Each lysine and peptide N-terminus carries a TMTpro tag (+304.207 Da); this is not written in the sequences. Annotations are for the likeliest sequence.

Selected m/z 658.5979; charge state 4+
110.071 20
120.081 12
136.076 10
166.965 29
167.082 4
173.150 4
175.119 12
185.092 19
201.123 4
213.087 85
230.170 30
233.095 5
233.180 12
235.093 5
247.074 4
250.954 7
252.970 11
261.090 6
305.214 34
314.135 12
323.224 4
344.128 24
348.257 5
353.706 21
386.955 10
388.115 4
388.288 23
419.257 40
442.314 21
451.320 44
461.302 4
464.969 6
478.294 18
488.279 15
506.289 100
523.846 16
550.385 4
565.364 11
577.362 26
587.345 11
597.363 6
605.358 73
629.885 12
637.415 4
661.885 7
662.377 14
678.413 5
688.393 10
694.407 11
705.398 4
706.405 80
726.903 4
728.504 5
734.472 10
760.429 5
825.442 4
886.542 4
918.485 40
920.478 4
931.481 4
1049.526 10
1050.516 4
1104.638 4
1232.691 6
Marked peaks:
y1: 451.320
y2(2+): 442.314
y3(2+): 523.846
y4(2+): 597.363
y5(2+): 661.885
b1: 419.257
b2: 506.289
b3: 605.358
b4: 706.405
b6: 918.485
b7: 1049.526
y4-CH4SO(2+): 565.364
y5-CH4SO(2+): 629.885
b2-H2O: 488.279
b3-H2O: 587.345
b4-H2O: 688.393
a2: 478.294
a3: 577.362
a4: 678.413
internal PD-CO: 185.092
internal VT: 201.123
internal PD: 213.087
internal ME-CO: 233.095
internal DM: 247.074
internal ME: 261.090
internal TPD: 314.135
internal PDM: 344.128
immonium Y: 136.076
tag ion: 305.214
Best hit: NSVTPDMMEEM(ox)YKK (confidence 99%)
Modified residues: oxidation on M11; Calculated monoisotopic mass: 2630.3576 Da; Precursor error: +1.9 ppm; Share of listed intensity explained: 70%; Backbone bonds with an ion: 11 of 13; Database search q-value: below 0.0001; Protein's organism: Homo sapiens; Order not shown by the fragments: P5-D6, M8-E9

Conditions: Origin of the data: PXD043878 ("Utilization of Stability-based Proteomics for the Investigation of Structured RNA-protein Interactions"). Organism: Homo sapiens. Digested with trypsin. The fragmentation method was HCD, and the measurements were made on Orbitrap Exploris 480.